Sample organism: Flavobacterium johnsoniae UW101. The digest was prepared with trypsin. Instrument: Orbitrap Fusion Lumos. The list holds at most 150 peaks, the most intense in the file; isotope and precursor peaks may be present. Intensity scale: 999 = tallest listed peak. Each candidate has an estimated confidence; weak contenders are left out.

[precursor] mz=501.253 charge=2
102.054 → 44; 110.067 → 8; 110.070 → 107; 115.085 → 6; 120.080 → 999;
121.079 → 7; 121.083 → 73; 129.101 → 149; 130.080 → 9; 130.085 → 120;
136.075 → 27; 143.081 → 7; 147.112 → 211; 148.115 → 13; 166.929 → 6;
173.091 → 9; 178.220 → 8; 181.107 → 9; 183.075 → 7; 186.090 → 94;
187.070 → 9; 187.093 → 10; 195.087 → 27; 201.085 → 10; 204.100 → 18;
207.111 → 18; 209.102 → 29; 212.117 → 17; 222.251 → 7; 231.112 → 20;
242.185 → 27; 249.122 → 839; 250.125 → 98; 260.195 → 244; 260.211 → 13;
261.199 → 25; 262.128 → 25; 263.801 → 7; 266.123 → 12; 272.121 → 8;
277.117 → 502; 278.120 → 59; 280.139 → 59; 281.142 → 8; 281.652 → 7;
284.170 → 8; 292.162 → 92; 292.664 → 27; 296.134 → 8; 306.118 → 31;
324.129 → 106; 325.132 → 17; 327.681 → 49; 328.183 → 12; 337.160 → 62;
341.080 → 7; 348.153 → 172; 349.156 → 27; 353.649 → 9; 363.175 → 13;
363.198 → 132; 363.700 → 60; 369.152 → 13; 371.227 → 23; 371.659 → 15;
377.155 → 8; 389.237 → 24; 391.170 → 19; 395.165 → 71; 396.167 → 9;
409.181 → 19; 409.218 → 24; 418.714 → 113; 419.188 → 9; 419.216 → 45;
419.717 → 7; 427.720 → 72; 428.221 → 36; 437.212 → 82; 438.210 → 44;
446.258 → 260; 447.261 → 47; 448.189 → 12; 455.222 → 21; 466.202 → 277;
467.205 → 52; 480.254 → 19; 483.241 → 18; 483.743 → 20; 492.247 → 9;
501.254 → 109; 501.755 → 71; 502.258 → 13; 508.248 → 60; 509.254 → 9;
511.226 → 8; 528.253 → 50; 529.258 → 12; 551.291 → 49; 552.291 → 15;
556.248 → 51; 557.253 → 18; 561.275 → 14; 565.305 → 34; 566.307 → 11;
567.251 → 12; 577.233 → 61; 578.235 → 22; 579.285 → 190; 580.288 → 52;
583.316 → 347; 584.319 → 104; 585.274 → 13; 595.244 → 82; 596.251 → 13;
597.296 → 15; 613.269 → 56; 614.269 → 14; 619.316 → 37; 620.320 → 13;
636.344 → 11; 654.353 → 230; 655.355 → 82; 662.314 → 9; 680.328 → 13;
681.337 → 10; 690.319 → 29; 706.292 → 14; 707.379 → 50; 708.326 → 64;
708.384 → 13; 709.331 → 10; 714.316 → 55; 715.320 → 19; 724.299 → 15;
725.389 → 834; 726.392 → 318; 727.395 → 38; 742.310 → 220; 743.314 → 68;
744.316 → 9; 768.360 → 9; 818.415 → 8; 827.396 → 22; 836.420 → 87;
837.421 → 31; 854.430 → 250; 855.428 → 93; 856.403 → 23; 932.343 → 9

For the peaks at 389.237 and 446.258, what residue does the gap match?
Gap of 57.021 observed, consistent with residue mass 57.021 for glycine (G).

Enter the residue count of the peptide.
Peptide length = 9 residues.

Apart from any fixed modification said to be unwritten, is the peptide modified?
Negative.

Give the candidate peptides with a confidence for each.
FEAAHGEIK
Probability correct: 0.99

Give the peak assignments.
147.11 y1 +K, 260.20 y2 +I, 389.24 y3 +E, 446.26 y4 +G, 583.32 y5 +H, 292.16 y5 2+, 654.35 y6 +A, 327.68 y6 2+, 725.39 y7 +A, 363.20 y7 2+, 854.43 y8 +E, 427.72 y8 2+, 277.12 b2 +FE, 348.15 b3 +A, 419.19 b4 +A, 556.25 b5 +H, 613.27 b6 +G, 742.31 b7 +E, 371.66 b7 2+, 129.10 y1-H2O, 130.09 y1-NH3, 242.19 y2-H2O, 371.23 y3-H2O, 565.31 y5-H2O, 636.34 y6-H2O, 707.38 y7-H2O, 836.42 y8-H2O, 418.71 y8-H2O 2+, 724.30 b7-H2O, 249.12 a2, 528.25 a5, 585.27 a6, 714.32 a7, 492.25 precursor-H2O 2+, 501.25 precursor 2+, 115.09 int(AA-CO), 143.08 int(AA), 173.09 int(EA-CO), 181.11 int(AH-CO), 183.08 int(EA-H2O), 187.07 int(GE), 195.09 int(HG), 201.09 int(EA), 209.10 int(AH), 266.12 int(AHG), 272.12 int(EAA), 280.14 int(AAH), 306.12 int(HGE-H2O), 324.13 int(HGE), 337.16 int(AAHG), 395.17 int(AHGE), 409.18 int(EAAH), 437.21 int(HGEI), 102.05 immonium E, 110.07 immonium H, 120.08 immonium F, 121.08 immonium F isotope, 148.12 y1 isotope, 250.13 a2 isotope, 261.20 y2 isotope, 278.12 b2 isotope, 281.14 int(AAH) isotope, 292.66 y5 2+ isotope, 325.13 int(HGE) isotope, 328.18 y6 2+ isotope, 349.16 b3 isotope, 363.70 y7 2+ isotope, 396.17 int(AHGE) isotope, 419.22 y8-H2O 2+ isotope, 419.72 y8-H2O 2+ 2nd isotope, 428.22 y8 2+ isotope, 447.26 y4 isotope, 501.76 precursor 2+ isotope, 502.26 precursor 2+ 2nd isotope, 529.26 a5 isotope, 557.25 b5 isotope, 566.31 y5-H2O isotope, 584.32 y5 isotope, 614.27 b6 isotope, 655.36 y6 isotope, 708.38 y7-H2O isotope, 715.32 a7 isotope, 726.39 y7 isotope, 727.40 y7 2nd isotope, 743.31 b7 isotope, 744.32 b7 2nd isotope, 837.42 y8-H2O isotope, 855.43 y8 isotope

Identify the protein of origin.
DUF3467 domain-containing protein (Fjoh_1945, A5FIJ5), residues 78 to 86.

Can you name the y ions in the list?
y1, y2, y3, y4, y5, y6, y7 and y8.

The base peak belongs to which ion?
Ion: immonium F. m/z: 120.080. Corresponds to the immonium ion of phenylalanine.

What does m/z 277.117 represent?
Peak m/z 277.117 -> b2: the first 2 residues (FE), charge 1+.